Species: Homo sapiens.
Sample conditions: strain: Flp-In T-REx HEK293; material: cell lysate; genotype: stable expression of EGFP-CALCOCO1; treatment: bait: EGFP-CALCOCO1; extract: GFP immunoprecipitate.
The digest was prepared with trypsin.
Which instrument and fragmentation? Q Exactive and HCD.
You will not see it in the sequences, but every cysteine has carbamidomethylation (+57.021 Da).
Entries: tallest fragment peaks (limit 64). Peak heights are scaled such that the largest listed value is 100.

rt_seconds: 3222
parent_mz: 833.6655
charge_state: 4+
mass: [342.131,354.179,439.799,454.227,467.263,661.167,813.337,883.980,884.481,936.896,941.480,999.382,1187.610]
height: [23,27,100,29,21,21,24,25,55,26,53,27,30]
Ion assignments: y8 (941.480) | y10 +FV (1187.610) | y15^2 (883.980) | b3 +DPE (342.131) | b8 (813.337) | b10 +AD (999.382) | int. PQQ (354.179) | int. LPQQ (467.263)
Suggested sequence: DPEAGDVEADPGLADLPQQLLFVHQGETELK
Assignment confidence: tentative, 60%
Other candidates: something unlisted, tentative, 40%
Precursor neutral mass: 3330.633 Da